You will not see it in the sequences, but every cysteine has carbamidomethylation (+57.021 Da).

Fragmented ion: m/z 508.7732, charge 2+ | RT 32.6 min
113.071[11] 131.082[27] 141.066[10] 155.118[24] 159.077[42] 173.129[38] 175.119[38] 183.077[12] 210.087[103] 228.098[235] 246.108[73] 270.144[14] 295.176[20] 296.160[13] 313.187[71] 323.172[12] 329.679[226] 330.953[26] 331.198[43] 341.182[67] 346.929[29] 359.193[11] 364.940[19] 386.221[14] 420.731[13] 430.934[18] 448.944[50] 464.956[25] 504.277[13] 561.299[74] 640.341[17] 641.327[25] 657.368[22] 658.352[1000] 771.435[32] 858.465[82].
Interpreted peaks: a2 at 131.082, b2-H2O at 141.066, b2 at 159.077, y1 at 175.119, b3-H2O at 228.098, b3 at 246.108, y6++ at 329.679, a4 at 331.198, b4-H2O at 341.182, b4 at 359.193, y7++ at 386.221, y8-H2O++ at 420.731, y4 at 504.277, y5 at 561.299, y6-H2O at 640.341, y6-NH3 at 641.327, y6 at 658.352, y7 at 771.435, y8 at 858.465
Best candidate: ASSLPGSLQ[+0.9840]R
Posterior probability: 99%
Also possible: nothing close
PTMs: deamidation on Q9
Monoisotopic mass: 1015.5298 Da
Error: +2.0 ppm
Matched intensity: 80%
Bonds covered: 6 of 9
From protein: CLIP-associating protein 2 (CLASP2, O75122)
Protein's organism: Homo sapiens
Order taken from the database: A1-S2, S7-Q9

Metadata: Organism of origin: Homo sapiens. The peptides come from proteins digested with trypsin. Fragmentation: HCD.